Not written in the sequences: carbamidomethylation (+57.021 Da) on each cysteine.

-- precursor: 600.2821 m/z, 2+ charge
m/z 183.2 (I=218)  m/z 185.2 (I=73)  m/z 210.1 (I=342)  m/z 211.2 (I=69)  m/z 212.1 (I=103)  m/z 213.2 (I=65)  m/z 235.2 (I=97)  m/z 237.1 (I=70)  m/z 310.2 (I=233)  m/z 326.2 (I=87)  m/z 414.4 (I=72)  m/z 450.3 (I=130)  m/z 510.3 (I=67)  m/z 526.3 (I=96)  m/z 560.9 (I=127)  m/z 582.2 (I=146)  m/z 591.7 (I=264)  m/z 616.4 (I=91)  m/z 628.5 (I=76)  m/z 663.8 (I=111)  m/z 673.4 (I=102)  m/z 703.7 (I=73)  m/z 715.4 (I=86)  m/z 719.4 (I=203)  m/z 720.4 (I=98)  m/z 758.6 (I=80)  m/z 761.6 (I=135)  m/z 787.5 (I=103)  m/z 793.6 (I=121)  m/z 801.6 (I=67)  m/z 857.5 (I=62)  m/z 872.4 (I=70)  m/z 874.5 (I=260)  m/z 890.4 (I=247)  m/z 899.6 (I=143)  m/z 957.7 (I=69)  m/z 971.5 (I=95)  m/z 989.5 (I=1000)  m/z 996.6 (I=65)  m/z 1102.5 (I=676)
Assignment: PLDSNFTDYK
Confidence: 0.99
Other candidates: none
Mods: none
Chemical formula: C54H78N12O19
Calculated monoisotopic mass: 1198.5506 Da
Precursor error: -0.8 ppm
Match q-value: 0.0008
Neutral mass: 1198.550 Da
Order not fixed by the main ion series: T7-D8, Y9-K10
Peak assignments:
183.2: a2
211.2: b2
310.2: y2
326.2: b3
510.3: b5-NH3
526.3: y4
673.4: y5
787.5: y6
857.5: y7-NH3
872.4: b8-H2O
874.5: y7
890.4: b8
971.5: y8-H2O
989.5: y8
1102.5: y9

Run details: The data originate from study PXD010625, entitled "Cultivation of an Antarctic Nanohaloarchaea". Sample conditions: run type: fraction series; organism: Candidatus Nanohaloarchaeum antarcticus with Halorubrum lacusprofundi (enrichment co-culture); material: cells (whole cell protein extract); extract: SDS-PAGE gel slice, in-gel trypsin digest; fraction: gel slice 175-315 kDa. Proteins were subjected to digestion with trypsin. Tandem mass spectra were obtained on Orbitrap Fusion Lumos. Fragment m/z values are accurate only to about 0.5.